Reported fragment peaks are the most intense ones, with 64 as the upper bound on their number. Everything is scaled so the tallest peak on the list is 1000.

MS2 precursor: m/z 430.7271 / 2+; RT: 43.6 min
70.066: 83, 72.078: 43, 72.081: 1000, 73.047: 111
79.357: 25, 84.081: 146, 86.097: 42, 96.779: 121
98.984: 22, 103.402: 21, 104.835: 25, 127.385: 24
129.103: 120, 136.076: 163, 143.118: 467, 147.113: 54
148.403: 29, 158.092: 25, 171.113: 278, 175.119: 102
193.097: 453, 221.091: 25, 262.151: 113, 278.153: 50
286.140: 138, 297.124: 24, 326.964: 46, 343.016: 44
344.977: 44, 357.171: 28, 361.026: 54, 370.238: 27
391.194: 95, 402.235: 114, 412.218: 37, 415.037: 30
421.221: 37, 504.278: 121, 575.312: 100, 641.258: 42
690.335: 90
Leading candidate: VADAIESR
Match probability: 99%
Modifications: none
Formula: C35H61N11O14
Precursor mass error: -0.3 ppm
Bond coverage: 6 of 7
Source protein: L-aspartate/glutamate-specific racemase (ygeA, A0A0H3JGH6)
Protein positions: 89-96
Order not shown by the fragments: V1-A2
Assignments: y1 = 175.119 | y2 = 262.151 | y3 = 391.194 | y4 = 504.278 | y5 = 575.312 | y6 = 690.335 | b2 = 171.113 | b3 = 286.140 | y1-NH3 = 158.092 | a2 = 143.118 | Imm-V = 72.081 | Imm-L/I = 86.097

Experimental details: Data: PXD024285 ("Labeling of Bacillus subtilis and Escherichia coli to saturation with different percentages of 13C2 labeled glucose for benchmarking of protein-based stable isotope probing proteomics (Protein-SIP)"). The study's record names Escherichia coli and Bacillus subtilis subsp. subtilis 6051-HGW. Recorded for this sample: strain: K12; material: cells; medium: M9 minimal medium with glucose; treatment: glucose-2-13C labeling; dose: 0% 13C2 glucose (natural abundance). Digested with trypsin. Setup: Q Exactive Plus, HCD.